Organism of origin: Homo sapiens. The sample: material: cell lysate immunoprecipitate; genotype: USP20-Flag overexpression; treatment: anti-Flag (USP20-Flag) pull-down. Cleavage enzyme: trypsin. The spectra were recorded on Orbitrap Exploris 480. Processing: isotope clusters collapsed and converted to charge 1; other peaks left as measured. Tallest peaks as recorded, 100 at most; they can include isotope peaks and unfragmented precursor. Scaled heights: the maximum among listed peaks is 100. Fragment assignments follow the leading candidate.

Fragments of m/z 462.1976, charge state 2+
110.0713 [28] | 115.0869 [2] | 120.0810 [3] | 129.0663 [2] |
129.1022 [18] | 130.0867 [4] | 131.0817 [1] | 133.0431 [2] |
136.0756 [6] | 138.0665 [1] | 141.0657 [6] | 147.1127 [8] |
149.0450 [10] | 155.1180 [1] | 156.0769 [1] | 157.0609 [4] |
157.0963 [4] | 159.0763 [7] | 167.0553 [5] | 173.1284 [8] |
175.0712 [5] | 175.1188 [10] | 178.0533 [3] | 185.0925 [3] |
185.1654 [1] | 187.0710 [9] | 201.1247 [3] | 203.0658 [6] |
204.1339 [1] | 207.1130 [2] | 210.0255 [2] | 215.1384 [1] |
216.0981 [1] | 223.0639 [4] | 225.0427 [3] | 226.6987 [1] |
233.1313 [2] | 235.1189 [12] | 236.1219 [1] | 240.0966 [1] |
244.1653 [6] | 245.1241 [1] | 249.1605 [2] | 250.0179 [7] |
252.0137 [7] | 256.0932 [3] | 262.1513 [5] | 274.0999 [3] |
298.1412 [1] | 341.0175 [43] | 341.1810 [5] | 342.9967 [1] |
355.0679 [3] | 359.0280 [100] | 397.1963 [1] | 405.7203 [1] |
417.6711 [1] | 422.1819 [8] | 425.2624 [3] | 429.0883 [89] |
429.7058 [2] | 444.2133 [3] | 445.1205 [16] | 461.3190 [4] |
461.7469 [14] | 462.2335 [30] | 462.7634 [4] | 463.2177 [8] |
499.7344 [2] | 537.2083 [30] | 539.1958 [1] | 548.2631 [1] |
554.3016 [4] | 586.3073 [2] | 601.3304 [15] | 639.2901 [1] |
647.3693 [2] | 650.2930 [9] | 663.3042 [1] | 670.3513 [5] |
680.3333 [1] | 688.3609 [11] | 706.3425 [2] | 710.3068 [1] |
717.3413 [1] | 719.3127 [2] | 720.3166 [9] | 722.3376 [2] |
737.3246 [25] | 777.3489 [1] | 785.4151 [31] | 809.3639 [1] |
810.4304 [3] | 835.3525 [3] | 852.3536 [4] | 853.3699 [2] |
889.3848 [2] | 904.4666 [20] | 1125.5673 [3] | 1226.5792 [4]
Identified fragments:
mz,ion
175.1188,y1 +R
262.1513,y2 +S
422.1819,y3 +C(+57.02)
537.2083,y4 +D
650.2930,y5 +L
737.3246,y6 +S
852.3536,y7 +D
187.0710,b2 +AD
274.0999,b3 +S
245.1241,y2-NH3
719.3127,y6-H2O
417.6711,y7-H2O++
256.0932,b3-H2O
159.0763,a2
133.0431,imm. C(cam)
Proposed sequence: ADSLDC(+57.02)SR (0.99)
Modified residues: carbamidomethylation on C6; Chemical formula: C34H58N12O16S; Calculated mass: 922.3814 Da; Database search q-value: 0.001; From protein: Ribosome biogenesis protein BMS1 homolog (BMS1, Q14692); Position in protein: 729-736; Species: Homo sapiens; Precursor neutral mass: 922.381 Da; Residues the ladder does not order: none